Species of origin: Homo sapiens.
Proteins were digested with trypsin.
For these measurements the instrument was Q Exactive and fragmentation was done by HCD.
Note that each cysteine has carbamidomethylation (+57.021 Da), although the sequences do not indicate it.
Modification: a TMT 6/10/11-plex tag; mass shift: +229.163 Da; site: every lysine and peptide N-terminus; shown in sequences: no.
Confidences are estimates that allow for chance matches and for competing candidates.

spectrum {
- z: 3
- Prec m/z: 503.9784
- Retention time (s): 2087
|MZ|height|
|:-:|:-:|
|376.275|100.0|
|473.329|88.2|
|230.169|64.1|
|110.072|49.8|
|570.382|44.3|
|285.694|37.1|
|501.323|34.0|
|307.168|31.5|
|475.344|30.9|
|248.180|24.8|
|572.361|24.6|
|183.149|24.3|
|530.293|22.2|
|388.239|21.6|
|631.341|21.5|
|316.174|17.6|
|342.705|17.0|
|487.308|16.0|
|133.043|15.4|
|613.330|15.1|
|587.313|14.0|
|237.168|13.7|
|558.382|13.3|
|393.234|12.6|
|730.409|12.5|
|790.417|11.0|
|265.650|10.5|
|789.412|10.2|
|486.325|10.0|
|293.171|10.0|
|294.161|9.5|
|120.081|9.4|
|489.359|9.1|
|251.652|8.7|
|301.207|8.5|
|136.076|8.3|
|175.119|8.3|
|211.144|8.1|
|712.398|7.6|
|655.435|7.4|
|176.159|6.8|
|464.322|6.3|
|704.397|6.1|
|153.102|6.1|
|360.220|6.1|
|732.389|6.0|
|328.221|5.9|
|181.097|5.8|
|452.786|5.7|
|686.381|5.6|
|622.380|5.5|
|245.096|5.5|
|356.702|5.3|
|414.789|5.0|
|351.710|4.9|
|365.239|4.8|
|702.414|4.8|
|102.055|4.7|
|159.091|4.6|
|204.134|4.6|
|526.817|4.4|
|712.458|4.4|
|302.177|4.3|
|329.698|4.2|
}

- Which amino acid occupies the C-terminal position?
  K = lysine.

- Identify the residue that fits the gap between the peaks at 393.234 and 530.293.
  The match is histidine (H): gap 137.059, residue mass 137.059.

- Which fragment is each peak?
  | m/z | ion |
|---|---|
| 376.275 | y(1)+ +K |
| 473.329 | y(2)+ +P |
| 237.168 | y(2)++ |
| 570.382 | y(3)+ +P |
| 285.694 | y(3)++ |
| 393.234 | b(1)+ +Y |
| 530.293 | b(2)+ +H |
| 265.650 | b(2)++ |
| 631.341 | b(3)+ +T |
| 316.174 | b(3)++ |
| 730.409 | b(4)+ +V |
| 613.330 | b(3)-H2O+ |
| 307.168 | b(3)-H2O++ |
| 712.398 | b(4)-H2O+ |
| 356.702 | b(4)-H2O++ |
| 365.239 | a(1)+ |
| 702.414 | a(4)+ |
| 183.149 | PL-CO internal |
| 211.144 | PL internal |
| 110.072 | H immonium |
| 136.076 | Y immonium |
| 230.169 | whole tag |

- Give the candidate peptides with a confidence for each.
    YHTVPLPPK (0.99)

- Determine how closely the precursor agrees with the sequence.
  That is an error of +0.9 ppm, since the calculated m/z is 503.9780.